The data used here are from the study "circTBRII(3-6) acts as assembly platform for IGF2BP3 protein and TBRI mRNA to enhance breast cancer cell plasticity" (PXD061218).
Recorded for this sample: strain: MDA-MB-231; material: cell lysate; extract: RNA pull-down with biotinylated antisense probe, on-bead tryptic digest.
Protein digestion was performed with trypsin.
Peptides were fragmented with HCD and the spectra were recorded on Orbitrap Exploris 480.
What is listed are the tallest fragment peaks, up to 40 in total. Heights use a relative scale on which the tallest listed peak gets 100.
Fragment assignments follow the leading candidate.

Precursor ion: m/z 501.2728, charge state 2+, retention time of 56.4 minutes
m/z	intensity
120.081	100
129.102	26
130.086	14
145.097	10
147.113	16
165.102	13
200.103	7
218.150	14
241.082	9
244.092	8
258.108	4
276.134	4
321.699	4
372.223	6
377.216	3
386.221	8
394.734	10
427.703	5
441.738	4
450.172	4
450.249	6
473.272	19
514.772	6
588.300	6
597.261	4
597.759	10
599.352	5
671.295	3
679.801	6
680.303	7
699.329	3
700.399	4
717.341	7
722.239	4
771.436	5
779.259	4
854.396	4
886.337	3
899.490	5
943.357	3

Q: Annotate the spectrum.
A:
147.113 → y1 +K
218.150 → y2 +A
372.223 → y4 +PG
700.399 → y7 +TRA
129.102 → y1-H2O
130.086 → y1-NH3
441.738 → y9-H2O++
145.097 → a2

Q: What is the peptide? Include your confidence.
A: TAETRAPGAK
Posterior probability: 0.98

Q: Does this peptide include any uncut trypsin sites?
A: The count is 1, after R5.